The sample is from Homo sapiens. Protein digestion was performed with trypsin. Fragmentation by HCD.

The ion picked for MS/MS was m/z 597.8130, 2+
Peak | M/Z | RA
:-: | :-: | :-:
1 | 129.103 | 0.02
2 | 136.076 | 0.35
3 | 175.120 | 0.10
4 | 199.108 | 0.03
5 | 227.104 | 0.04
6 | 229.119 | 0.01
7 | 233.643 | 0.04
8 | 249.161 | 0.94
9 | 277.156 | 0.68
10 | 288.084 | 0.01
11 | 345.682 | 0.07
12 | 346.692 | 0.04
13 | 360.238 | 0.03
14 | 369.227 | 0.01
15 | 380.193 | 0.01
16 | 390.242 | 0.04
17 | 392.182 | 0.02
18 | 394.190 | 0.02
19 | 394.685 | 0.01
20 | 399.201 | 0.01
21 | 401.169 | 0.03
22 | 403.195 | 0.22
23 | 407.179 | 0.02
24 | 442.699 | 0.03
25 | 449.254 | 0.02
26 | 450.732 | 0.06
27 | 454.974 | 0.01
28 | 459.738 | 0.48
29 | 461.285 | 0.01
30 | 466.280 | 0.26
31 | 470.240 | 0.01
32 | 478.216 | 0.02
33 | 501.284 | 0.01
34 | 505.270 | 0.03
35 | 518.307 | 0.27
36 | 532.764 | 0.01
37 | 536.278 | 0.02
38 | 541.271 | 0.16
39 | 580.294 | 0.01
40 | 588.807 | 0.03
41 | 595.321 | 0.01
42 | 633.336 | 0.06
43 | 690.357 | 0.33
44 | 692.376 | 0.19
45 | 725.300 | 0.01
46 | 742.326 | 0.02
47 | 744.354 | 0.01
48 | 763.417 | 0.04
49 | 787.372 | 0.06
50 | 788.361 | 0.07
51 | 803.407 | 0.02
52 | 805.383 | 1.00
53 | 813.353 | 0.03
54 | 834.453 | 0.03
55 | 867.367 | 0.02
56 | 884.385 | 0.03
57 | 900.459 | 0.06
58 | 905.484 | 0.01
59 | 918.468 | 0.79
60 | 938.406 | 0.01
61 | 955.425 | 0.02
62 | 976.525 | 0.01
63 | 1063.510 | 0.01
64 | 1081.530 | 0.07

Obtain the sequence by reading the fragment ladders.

Precursor record: m/z 597.8130 | charge 2+ | neutral mass 1193.611 Da.

y ions, from the C-terminus, starting at water plus a proton (19.018):
y1 175.120: +156.102 = R
y3 360.238: +185.118 = a gap (could be G + K, in either order)
y4 461.285: +101.047 = T
y5 518.307: +57.022 = G
y6 633.336: +115.029 = D
y7 690.357: +57.021 = G
y8 805.383: +115.026 = a mass that would fit D
y9 918.468: +113.085 = L/I
y10 1081.530: +163.062 = Y
The last y ion falls 113.09 short of MH+, which corresponds to L/I

b ladder, read from the N-terminal end, beginning with a proton (1.007):
b2 277.156: +276.149 = a gap (could be L/I + Y, in either order)
b3 390.242: +113.086 = L/I
b4 505.270: +115.028 = a mass that would fit D

Together the steps give LYL[115.028 Da]GDGT[185.118 Da]R, with each open stretch written as its mass. Each L may be isoleucine.

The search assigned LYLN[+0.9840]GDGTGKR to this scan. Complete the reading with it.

- N[+0.9840]: calculated 115.027, observed 115.028
- GK: calculated 185.116, observed 185.118
Total: 1193.604 Da calculated, 1193.611 Da from the precursor.

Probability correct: 0.99
Identified fragments: 136.076: immonium Y; 175.120: y1+; 229.119: internal LN[+0.9840]; 249.161: a2+; 277.156: b2+; 288.084: internal N[+0.9840]GD; 345.682: y7++; 360.238: y3+; 390.242: b3+; 392.182: internal YLN[+0.9840]; 394.190: y8-H2O++; 394.685: y8-NH3++; 401.169: internal LN[+0.9840]GD; 403.195: y8++; 450.732: y9-H2O++; 459.738: y9++; 461.285: y4+; 501.284: y5-NH3+; 505.270: b4+; 518.307: y5+; 541.271: y10++; 588.807: parent-H2O++; 633.336: y6+; 690.357: y7+; 787.372: y8-H2O+; 788.361: y8-NH3+; 805.383: y8+; 900.459: y9-H2O+; 918.468: y9+; 1081.530: y10+